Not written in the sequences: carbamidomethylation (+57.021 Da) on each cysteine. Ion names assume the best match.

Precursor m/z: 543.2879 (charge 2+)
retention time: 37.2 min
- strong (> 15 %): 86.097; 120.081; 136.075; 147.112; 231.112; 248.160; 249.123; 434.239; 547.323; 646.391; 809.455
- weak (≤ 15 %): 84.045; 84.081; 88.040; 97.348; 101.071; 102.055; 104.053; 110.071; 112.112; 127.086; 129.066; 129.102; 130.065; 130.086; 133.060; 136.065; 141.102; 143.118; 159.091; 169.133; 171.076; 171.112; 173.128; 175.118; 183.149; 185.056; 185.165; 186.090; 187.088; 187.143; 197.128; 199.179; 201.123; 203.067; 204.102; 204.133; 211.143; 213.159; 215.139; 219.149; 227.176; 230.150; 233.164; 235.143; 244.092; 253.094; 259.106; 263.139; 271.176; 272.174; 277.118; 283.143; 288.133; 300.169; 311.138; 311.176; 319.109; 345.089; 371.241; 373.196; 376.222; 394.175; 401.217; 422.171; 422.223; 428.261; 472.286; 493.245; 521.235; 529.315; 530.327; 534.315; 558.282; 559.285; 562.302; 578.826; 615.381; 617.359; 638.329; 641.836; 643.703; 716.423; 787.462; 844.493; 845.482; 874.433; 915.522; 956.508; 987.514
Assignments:
y(1)	147.112
y(2)	248.160
y(3)	434.239
y(4)	547.323
y(5)	646.391
y(6)	809.455
b(2)	277.118
y(1)-18	129.102
y(1)-17	130.086
y(2)-18	230.150
y(4)-18	529.315
b(2)-18	259.106
b(3)-18	422.171
b(4)-18	521.235
a(1)	102.055
a(2)	249.123
internal VL-28	185.165
internal VL	213.159
internal YV-28	235.143
internal YV	263.139
internal LW-28	272.174
internal FY-28	283.143
internal WT	288.133
internal LW	300.169
internal FY	311.138
internal YVL	376.222
internal LWT	401.217
internal YVLW	562.302
imm. E-18	84.045
imm. K-17	84.081
imm. L/I	86.097
imm. F	120.081
imm. Y	136.075
imm. W	159.091
Interpretation: EFYVLWTK
Conf.: 99%
Modifications: none
Molecular formula: C55H76N10O13
Monoisotopic mass: 1084.5593 Da
Explained intensity: 69%
Bonds covered: 6 of 7
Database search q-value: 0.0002
From protein: Calpain-2 catalytic subunit (CAPN2, A0A8C0SUD0)
Species: Canis lupus
Precursor neutral mass: 1084.561 Da
Stretches of unproven order: E1-F2
Probably co-isolated: GLAGAVSELLR, 2+, precursor 543.32. Ions: b(2) 171.112, y(1) 175.118, y(4) 530.327, y(5) 617.359, y(7) 787.462, y(9) 915.522

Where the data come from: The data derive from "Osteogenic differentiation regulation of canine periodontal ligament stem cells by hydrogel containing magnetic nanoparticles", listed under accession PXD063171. In terms of species, the sample is from Canis lupus lupus. The sample: material: periodontal ligament stem cells. Cleaved with trypsin. MS/MS acquired on Q Exactive.